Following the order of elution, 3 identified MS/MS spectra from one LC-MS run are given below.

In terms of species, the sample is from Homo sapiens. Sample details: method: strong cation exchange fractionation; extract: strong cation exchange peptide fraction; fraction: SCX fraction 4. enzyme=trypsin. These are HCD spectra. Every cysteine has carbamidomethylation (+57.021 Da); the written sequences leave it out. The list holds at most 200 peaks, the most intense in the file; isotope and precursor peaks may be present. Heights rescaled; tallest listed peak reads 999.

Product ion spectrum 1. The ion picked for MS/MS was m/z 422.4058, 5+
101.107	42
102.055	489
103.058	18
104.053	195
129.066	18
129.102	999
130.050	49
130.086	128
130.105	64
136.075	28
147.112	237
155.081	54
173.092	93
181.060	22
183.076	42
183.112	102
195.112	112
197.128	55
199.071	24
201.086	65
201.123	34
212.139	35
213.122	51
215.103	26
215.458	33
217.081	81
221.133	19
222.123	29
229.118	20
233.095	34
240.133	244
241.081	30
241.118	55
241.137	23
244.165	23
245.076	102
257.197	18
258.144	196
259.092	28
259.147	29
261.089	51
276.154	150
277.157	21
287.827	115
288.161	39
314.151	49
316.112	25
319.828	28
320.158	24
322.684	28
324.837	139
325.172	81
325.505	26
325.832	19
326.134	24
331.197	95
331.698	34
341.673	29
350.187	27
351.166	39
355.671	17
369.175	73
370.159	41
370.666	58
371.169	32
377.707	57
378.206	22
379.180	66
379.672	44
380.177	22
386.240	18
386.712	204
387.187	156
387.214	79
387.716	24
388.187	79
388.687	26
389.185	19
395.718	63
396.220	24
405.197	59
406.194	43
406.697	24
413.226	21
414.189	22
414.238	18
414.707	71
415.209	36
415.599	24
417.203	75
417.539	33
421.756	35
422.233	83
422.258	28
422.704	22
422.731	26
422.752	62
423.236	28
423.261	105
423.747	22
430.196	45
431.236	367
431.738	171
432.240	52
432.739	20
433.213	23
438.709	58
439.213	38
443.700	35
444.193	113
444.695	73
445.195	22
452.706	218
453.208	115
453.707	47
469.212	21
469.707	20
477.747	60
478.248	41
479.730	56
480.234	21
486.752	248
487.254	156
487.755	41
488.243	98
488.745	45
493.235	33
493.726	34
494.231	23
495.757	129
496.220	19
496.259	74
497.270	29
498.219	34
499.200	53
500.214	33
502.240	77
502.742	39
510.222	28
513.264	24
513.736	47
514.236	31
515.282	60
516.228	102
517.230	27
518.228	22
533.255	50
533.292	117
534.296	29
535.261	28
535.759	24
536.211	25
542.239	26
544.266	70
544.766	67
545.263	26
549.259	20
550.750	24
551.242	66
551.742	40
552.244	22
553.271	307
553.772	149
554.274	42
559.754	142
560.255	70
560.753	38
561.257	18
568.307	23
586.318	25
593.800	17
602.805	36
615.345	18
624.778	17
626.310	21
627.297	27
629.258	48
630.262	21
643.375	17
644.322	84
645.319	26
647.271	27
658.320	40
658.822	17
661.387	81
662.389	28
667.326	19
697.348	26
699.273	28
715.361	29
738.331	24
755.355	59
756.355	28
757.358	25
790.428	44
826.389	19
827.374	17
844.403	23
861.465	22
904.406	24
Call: KEEEKMEVDEAEKKEEK - 0.99
Modifications: none | Chemical formula: C87H146N22O36S | Calculated mass: 2106.9991 Da | Error: -3.1 ppm | Source protein: 26S proteasome non-ATPase regulatory subunit 1 (PSMD1, Q99460)
Fragment assignments: 147.112 -> y_1, 276.154 -> y_2, 405.197 -> y_3, 533.292 -> y_4, 661.387 -> y_5, 331.197 -> y_5++, 221.133 -> y_5+++, 790.428 -> y_6, 395.718 -> y_6++, 861.465 -> y_7, 431.236 -> y_7++, 287.827 -> y_7+++, 495.757 -> y_8++, 553.271 -> y_9++, 602.805 -> y_10++, 667.326 -> y_11++, 258.144 -> b_2, 387.187 -> b_3, 516.228 -> b_4, 644.322 -> b_5, 904.406 -> b_7, 452.706 -> b_7++, 502.240 -> b_8++, 559.754 -> b_9++, 129.102 -> y_1-H2O, 130.086 -> y_1-NH3, 515.282 -> y_4-H2O, 643.375 -> y_5-H2O, 322.684 -> y_5-NH3++, 386.712 -> y_6-H2O++, 486.752 -> y_8-H2O++, 544.266 -> y_9-H2O++, 593.800 -> y_10-H2O++, 658.320 -> y_11-H2O++, 240.133 -> b_2-H2O, 241.118 -> b_2-NH3, 369.175 -> b_3-H2O, 370.159 -> b_3-NH3, 498.219 -> b_4-H2O, 499.200 -> b_4-NH3, 626.310 -> b_5-H2O, 627.297 -> b_5-NH3, 314.151 -> b_5-NH3++, 379.180 -> b_6-H2O++, 379.672 -> b_6-NH3++, 443.700 -> b_7-H2O++, 444.193 -> b_7-NH3++, 493.235 -> b_8-H2O++, 493.726 -> b_8-NH3++, 550.750 -> b_9-H2O++, 551.242 -> b_9-NH3++, 101.107 -> a_1, 173.092 -> int EA-CO, 183.076 -> int EA-H2O, 201.086 -> int EA, 201.123 -> int EV-CO, 215.103 -> int VD, 217.081 -> int DE-CO, 229.118 -> int EV, 233.095 -> int ME-CO, 241.081 -> int EE-H2O, 245.076 -> int DE, 257.197 -> int KK, 259.092 -> int EE, 261.089 -> int ME, 316.112 -> int DEA, 386.240 -> int EKK, 389.185 -> int EKM, 518.228 -> int EEKM, 102.055 -> imm(E), 104.053 -> imm(M), 103.058 -> imm(E) 13C, 130.105 -> y_1-H2O 13C, 241.137 -> b_2-H2O 13C, 259.147 -> b_2 13C, 277.157 -> y_2 13C, 288.161 -> y_7+++ 13C, 331.698 -> y_5++ 13C, 380.177 -> b_6-NH3++ 13C, 387.214 -> y_6-H2O++ 13C, 387.716 -> y_6-H2O++ 13C2, 388.187 -> b_3 13C, 396.220 -> y_6++ 13C, 431.738 -> y_7++ 13C, 432.240 -> y_7++ 13C2, 432.739 -> y_7++ 13C3, 444.695 -> b_7-NH3++ 13C, 445.195 -> b_7-NH3++ 13C2, 453.208 -> b_7++ 13C, 453.707 -> b_7++ 13C2, 487.254 -> y_8-H2O++ 13C, 487.755 -> y_8-H2O++ 13C2, 494.231 -> b_8-NH3++ 13C, 496.259 -> y_8++ 13C, 502.742 -> b_8++ 13C, 517.230 -> b_4 13C, 534.296 -> y_4 13C, 544.766 -> y_9-H2O++ 13C, 545.263 -> y_9-H2O++ 13C2, 551.742 -> b_9-NH3++ 13C, 552.244 -> b_9-NH3++ 13C2, 553.772 -> y_9++ 13C, 554.274 -> y_9++ 13C2, 560.255 -> b_9++ 13C, 560.753 -> b_9++ 13C2, 561.257 -> b_9++ 13C3, 658.822 -> y_11-H2O++ 13C, 662.389 -> y_5 13C

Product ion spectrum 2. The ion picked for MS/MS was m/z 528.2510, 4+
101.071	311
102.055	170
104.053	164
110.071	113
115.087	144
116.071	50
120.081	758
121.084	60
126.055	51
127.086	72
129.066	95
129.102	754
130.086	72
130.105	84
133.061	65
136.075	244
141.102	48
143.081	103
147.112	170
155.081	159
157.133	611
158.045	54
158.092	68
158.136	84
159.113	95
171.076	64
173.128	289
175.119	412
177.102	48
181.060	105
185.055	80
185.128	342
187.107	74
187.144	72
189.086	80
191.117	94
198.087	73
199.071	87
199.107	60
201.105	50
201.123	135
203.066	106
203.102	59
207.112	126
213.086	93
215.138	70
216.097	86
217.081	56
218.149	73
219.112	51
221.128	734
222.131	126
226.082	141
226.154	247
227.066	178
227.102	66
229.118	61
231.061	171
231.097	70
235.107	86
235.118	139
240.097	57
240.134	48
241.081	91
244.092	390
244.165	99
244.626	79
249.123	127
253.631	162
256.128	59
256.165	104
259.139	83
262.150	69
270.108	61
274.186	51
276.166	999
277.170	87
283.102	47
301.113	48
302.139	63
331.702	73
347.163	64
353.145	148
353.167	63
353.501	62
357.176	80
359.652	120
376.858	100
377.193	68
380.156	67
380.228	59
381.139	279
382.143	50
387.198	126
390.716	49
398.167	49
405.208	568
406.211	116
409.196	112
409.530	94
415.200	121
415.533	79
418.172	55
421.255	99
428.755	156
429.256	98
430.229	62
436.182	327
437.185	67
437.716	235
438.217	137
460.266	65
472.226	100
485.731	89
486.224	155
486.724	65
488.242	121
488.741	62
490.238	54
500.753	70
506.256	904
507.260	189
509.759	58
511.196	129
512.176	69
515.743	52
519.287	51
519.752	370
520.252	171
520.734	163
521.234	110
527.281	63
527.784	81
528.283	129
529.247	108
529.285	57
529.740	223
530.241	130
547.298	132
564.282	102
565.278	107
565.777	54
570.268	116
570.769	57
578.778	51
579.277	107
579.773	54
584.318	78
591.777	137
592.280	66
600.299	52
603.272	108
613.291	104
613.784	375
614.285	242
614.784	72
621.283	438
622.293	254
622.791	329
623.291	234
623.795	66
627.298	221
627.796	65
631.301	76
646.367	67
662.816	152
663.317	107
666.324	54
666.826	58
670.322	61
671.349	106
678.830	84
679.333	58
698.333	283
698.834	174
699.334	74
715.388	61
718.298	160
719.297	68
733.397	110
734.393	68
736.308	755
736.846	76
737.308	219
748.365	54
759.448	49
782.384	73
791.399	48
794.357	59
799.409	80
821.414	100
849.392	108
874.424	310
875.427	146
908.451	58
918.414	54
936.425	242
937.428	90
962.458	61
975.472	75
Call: QDGPMPKPHSVSLN(+0.98)DTETR - 0.99
Modifications: deamidation on N14 | Chemical formula: C87H140N26O33S | Calculated mass: 2108.9797 Da | Error: -2.3 ppm | Source protein: Vesicle-associated membrane protein-associated protein A (VAPA, Q9P0L0)
Fragment assignments: 175.119 -> y_1, 276.166 -> y_2, 405.208 -> y_3, 506.256 -> y_4, 253.631 -> y_4++, 621.283 -> y_5, 736.308 -> y_6, 849.392 -> y_7, 936.425 -> y_8, 791.399 -> y_14++, 244.092 -> b_2, 301.113 -> b_3, 398.167 -> b_4, 631.301 -> b_12++, 158.092 -> y_1-NH3, 259.139 -> y_2-NH3, 387.198 -> y_3-H2O, 488.242 -> y_4-H2O, 244.626 -> y_4-H2O++, 603.272 -> y_5-H2O, 302.139 -> y_5-H2O++, 718.298 -> y_6-H2O, 359.652 -> y_6-H2O++, 918.414 -> y_8-H2O, 782.384 -> y_14-H2O++, 226.082 -> b_2-H2O, 227.066 -> b_2-NH3, 283.102 -> b_3-H2O, 380.156 -> b_4-H2O, 381.139 -> b_4-NH3, 511.196 -> b_5-H2O, 512.176 -> b_5-NH3, 485.731 -> b_9-H2O++, 486.224 -> b_9-NH3++, 578.778 -> b_11-H2O++, 579.277 -> b_11-NH3++, 622.791 -> b_12-NH3++, 736.846 -> b_14-NH3++, 794.357 -> b_15-NH3++, 101.071 -> a_1, 216.097 -> a_2, 127.086 -> int GP-CO, 155.081 -> int GP, 159.113 -> int SV-CO, 173.128 -> int SL-CO, 187.107 -> int SV, 189.086 -> int DT-CO, 199.071 -> int DT-H2O, 201.123 -> int SL, 203.066 -> int N(+0.98)D-CO, 203.102 -> int TE-CO, 213.086 -> int TE-H2O, 217.081 -> int DT, 226.154 -> int PK, 229.118 -> int LN(+0.98), 231.061 -> int N(+0.98)D, 231.097 -> int TE, 235.118 -> int PH, 270.108 -> int DGP, 460.266 -> int PKPH, 547.298 -> int PKPHS, 646.367 -> int PKPHSV, 102.055 -> imm(E), 104.053 -> imm(M), 110.071 -> imm(H), 277.170 -> y_2 13C, 382.143 -> b_4-NH3 13C, 406.211 -> y_3 13C, 486.724 -> b_9-NH3++ 13C, 507.260 -> y_4 13C, 579.773 -> b_11-NH3++ 13C, 623.291 -> b_12-NH3++ 13C, 623.795 -> b_12-NH3++ 13C2, 719.297 -> y_6-H2O 13C, 737.308 -> y_6 13C, 937.428 -> y_8 13C

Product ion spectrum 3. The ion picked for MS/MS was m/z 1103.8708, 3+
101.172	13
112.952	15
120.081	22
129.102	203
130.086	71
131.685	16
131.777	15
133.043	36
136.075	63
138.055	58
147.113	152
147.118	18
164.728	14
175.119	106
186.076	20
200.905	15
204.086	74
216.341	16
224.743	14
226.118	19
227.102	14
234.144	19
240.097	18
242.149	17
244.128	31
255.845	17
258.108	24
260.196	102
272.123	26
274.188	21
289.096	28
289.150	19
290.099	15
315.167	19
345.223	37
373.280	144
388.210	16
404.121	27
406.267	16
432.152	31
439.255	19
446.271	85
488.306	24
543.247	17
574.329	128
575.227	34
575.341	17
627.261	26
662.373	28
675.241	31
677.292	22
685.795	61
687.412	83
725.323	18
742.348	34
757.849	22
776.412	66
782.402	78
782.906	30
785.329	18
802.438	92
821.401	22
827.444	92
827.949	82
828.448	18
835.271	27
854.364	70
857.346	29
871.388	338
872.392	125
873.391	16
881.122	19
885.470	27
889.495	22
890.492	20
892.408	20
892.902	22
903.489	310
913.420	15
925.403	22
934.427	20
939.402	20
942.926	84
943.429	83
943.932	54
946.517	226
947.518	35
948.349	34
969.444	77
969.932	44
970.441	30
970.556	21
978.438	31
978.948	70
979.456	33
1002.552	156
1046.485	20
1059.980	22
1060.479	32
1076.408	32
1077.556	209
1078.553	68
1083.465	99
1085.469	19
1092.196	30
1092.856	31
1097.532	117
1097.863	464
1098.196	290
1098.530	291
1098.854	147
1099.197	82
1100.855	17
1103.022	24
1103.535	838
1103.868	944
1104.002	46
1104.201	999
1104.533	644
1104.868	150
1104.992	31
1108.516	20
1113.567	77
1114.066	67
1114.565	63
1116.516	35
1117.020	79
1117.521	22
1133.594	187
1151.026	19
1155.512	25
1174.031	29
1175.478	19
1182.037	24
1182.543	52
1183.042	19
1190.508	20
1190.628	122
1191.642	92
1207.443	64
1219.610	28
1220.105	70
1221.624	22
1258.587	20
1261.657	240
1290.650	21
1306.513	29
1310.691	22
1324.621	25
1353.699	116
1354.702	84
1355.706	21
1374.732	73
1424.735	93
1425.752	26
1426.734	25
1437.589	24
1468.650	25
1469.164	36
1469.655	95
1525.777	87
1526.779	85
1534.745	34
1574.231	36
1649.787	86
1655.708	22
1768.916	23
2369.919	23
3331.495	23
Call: QREEQAEPDGTEVADKTAYLMGLNSSDLLK with an M+1 precursor - 0.90
Modifications: none | Chemical formula: C139H226N38O53S | Calculated mass: 3307.5878 Da | Source protein: Myosin-3 (MYH3, P11055)
Fragment assignments: 147.113 -> y_1, 260.196 -> y_2, 373.280 -> y_3, 488.306 -> y_4, 575.341 -> y_5, 662.373 -> y_6, 776.412 -> y_7, 889.495 -> y_8, 946.517 -> y_9, 1077.556 -> y_10, 1190.628 -> y_11, 1353.699 -> y_12, 1424.735 -> y_13, 1525.777 -> y_14, 827.444 -> y_15++, 1768.916 -> y_16, 1113.567 -> y_21++, 1219.610 -> y_23++, 543.247 -> b_4, 272.123 -> b_4++, 742.348 -> b_6, 871.388 -> b_7, 1083.465 -> b_9, 685.795 -> b_12++, 1469.655 -> b_13, 1655.708 -> b_15, 892.408 -> b_16++, 942.926 -> b_17++, 978.438 -> b_18++, 1059.980 -> b_19++, 1116.516 -> b_20++, 1182.037 -> b_21++, 1468.650 -> b_27++, 129.102 -> y_1-H2O, 130.086 -> y_1-NH3, 725.323 -> b_6-NH3, 854.364 -> b_7-NH3, 934.427 -> b_17-NH3++, 969.444 -> b_18-H2O++, 969.932 -> b_18-NH3++, 1258.587 -> b_23-NH3++, 1097.532 -> precursor-H2O+++, 1097.863 -> precursor-NH3+++, 1103.535 -> precursor+++, 227.102 -> int EP, 240.097 -> int EQ-H2O, 244.128 -> int DK, 258.108 -> int EQ, 290.099 -> int SSD, 315.167 -> int ADK, 136.075 -> imm(Y), 827.949 -> y_15++ 13C, 828.448 -> y_15++ 13C2, 872.392 -> b_7 13C, 873.391 -> b_7 13C2, 890.492 -> y_8 13C, 892.902 -> b_16++ 13C, 943.429 -> b_17++ 13C, 943.932 -> b_17++ 13C2, 947.518 -> y_9 13C, 970.441 -> b_18-NH3++ 13C, 978.948 -> b_18++ 13C, 979.456 -> b_18++ 13C2, 1060.479 -> b_19++ 13C, 1078.553 -> y_10 13C, 1098.196 -> precursor-NH3+++ 13C, 1098.530 -> precursor-NH3+++ 13C2, 1103.868 -> precursor+++ 13C, 1104.201 -> precursor+++ 13C2, 1104.533 -> precursor+++ 13C3, 1114.066 -> y_21++ 13C, 1114.565 -> y_21++ 13C2, 1117.020 -> b_20++ 13C, 1117.521 -> b_20++ 13C2, 1182.543 -> b_21++ 13C, 1183.042 -> b_21++ 13C2, 1191.642 -> y_11 13C, 1220.105 -> y_23++ 13C, 1354.702 -> y_12 13C, 1355.706 -> y_12 13C2, 1469.164 -> b_27++ 13C, 1526.779 -> y_14 13C